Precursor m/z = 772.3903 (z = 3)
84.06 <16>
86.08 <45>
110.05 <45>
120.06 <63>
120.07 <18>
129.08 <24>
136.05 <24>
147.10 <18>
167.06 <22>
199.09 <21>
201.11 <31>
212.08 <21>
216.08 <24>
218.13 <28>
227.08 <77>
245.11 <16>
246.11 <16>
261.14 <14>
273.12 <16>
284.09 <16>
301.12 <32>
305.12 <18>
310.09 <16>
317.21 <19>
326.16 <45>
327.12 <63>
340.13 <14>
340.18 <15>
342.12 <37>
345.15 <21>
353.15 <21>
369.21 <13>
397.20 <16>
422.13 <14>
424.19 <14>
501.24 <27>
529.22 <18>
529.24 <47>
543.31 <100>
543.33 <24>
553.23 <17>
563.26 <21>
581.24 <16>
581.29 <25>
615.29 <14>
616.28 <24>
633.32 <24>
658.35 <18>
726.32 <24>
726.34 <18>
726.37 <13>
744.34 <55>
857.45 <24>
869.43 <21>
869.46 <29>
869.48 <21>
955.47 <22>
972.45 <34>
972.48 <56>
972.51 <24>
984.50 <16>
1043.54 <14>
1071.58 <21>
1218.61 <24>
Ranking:
  DLYHSQLDVFLDPNDPEVAK (fairly high, 90%)
Molecular formula: C104H155N25O35 | Theoretical neutral mass: 2314.1117 Da | Cleavages seen: 7 of 19 | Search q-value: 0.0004 | Protein match: Nitrate reductase beta chain (narH, P42176) | Species: Bacillus subtilis
Peak annotations:
* 543.31 = y5
* 744.34 = b6
* 529.24 = b4
* 972.45 = b8
* 726.32 = b6-H2O
* 616.28 = b5
* 869.43 = y8
* 658.35 = y6

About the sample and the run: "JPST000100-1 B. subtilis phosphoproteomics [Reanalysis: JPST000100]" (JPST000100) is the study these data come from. Species sampled: Bacillus subtilis. Sample conditions: extract: phosphopeptide enrichment. The protease here was trypsin. The mass spectrometer was TripleTOF 5600.